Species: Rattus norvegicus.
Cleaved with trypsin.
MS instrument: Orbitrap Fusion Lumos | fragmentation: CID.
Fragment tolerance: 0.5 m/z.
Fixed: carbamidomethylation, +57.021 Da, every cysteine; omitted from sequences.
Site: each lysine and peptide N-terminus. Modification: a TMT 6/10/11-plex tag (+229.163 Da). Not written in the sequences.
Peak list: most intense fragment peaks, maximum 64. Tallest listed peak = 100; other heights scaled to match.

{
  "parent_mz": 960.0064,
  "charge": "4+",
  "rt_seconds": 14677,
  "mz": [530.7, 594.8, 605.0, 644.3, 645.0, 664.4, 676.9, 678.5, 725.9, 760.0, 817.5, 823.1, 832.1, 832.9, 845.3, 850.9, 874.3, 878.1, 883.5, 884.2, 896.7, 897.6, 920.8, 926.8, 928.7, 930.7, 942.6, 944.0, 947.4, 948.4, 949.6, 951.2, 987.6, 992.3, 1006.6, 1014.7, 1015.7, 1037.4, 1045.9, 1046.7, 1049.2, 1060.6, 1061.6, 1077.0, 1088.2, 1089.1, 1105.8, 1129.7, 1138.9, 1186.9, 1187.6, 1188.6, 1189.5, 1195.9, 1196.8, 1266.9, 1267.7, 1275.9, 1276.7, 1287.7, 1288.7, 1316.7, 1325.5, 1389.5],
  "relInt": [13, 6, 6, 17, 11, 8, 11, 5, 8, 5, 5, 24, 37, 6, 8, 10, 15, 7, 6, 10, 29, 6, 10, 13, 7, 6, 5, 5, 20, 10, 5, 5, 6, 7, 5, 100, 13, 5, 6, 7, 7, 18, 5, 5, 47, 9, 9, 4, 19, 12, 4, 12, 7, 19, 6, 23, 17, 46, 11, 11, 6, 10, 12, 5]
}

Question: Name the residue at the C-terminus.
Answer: Lysine [K].

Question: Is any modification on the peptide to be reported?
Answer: No modification to report.

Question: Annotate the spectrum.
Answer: 605.0 y9++, 678.5 y10++ +F, 817.5 y12++ +DY, 874.3 y13++ +I, 930.7 y14++ +I, 1014.7 y16++ +PA, 676.9 y16+++, 1088.2 y17++ +F, 1138.9 y18++ +T, 1195.9 y19++ +N, 1275.9 y20++ +C, 850.9 y20+++, 1325.5 y21++ +V, 1389.5 y22++ +Q, 926.8 y22+++, 664.4 b4, 947.4 b6 +PW, 1060.6 b7 +L, 1188.6 b8 +Q, 1287.7 b9 +V, 832.1 b12++ +CNT, 948.4 b6 13C, 1061.6 b7 13C, 1189.5 b8 13C, 1288.7 b9 13C

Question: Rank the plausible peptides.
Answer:
- LFSSPWLQVCNTFPAIIDYFPGSHNQVLK, confident, 99%